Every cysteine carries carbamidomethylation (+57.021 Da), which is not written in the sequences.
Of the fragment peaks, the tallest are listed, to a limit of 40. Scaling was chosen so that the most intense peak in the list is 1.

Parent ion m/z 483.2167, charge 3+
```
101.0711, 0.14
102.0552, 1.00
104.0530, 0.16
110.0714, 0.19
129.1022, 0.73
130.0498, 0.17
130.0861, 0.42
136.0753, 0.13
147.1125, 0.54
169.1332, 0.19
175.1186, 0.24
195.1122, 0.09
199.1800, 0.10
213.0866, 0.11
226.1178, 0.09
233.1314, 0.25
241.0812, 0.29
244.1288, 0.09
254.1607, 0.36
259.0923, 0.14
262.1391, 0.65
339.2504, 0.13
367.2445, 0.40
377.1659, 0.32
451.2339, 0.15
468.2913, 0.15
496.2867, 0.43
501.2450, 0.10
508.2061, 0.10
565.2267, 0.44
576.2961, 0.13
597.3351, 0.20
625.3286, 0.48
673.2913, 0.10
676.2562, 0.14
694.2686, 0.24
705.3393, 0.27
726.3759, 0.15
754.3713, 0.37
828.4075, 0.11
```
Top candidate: RPIEEEEGMDDK
Estimated probability: 99%
Error: -1.0 ppm | Share of listed intensity explained: 78% | Source protein: Interleukin enhancer binding factor 3b (ILF3, A0A671Y3T2) | Protein's organism: Sparus aurata
Fragment matches: 147.1125 = y1, 262.1391 = y2, 377.1659 = y3, 508.2061 = y4, 565.2267 = y5, 694.2686 = y6, 254.1607 = b2, 367.2445 = b3, 496.2867 = b4, 625.3286 = b5, 754.3713 = b6, 129.1022 = y1-H2O, 130.0861 = y1-NH3, 244.1288 = y2-H2O, 676.2562 = y6-H2O, 175.1186 = b3-H2O 2+, 339.2504 = a3, 468.2913 = a4, 597.3351 = a5, 726.3759 = a6, 241.0812 = int(EE-H2O), 259.0923 = int(EE), 102.0552 = Imm-E, 104.0530 = Imm-M

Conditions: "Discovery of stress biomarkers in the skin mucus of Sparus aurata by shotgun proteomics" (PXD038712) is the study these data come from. The sample was taken from Sparus aurata. The sample: material: skin mucus; treatment: hypoxia. Proteins were cut into peptides with trypsin. Instrument: Q Exactive.